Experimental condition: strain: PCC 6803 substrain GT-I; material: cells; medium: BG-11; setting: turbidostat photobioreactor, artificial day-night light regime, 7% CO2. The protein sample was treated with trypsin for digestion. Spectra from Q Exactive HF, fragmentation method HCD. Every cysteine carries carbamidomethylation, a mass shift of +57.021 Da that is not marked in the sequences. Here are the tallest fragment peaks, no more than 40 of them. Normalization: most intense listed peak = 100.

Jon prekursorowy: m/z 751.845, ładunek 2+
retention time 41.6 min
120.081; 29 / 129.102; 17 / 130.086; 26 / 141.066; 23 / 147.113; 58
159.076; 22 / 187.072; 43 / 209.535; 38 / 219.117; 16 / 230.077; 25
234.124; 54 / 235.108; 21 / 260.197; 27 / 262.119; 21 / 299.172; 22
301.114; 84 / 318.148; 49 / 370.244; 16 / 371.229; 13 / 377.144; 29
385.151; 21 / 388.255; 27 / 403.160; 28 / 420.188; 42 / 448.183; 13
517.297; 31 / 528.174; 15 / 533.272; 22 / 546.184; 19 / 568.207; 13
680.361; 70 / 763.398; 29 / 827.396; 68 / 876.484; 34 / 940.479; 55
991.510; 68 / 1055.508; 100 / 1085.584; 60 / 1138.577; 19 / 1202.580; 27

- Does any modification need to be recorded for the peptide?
  Yes. Reportable: deamidation on N2 and oxidation on M7.

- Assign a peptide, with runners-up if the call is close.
  AN[Deamidated]NFDLM[Oxidation]YEQIK
Reliability: high, 98%

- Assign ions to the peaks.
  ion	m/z
y8	1055.508
b3	301.114
y5	680.361
y6	827.396
y8-CH4SO	991.510
y1	147.113
y7	940.479
int NF-CO	234.124
b2	187.072
a4	420.188
y7-CH4SO	876.484
y4	517.297
int N[Deamidated]NF	377.144
y6-CH4SO	763.398
imm. F	120.081
y3	388.255
y9	1202.580
y2	260.197
y1-NH3	130.086
int N[Deamidated]N	230.077
a2	159.076
int NF	262.119
b5-NH3	546.184
y9-CH4SO	1138.577
y1-H2O	129.102
y3-H2O	370.244
y3-NH3	371.229
int M[Oxidation]YEQ	568.207
b4	448.183

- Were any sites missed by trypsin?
  No.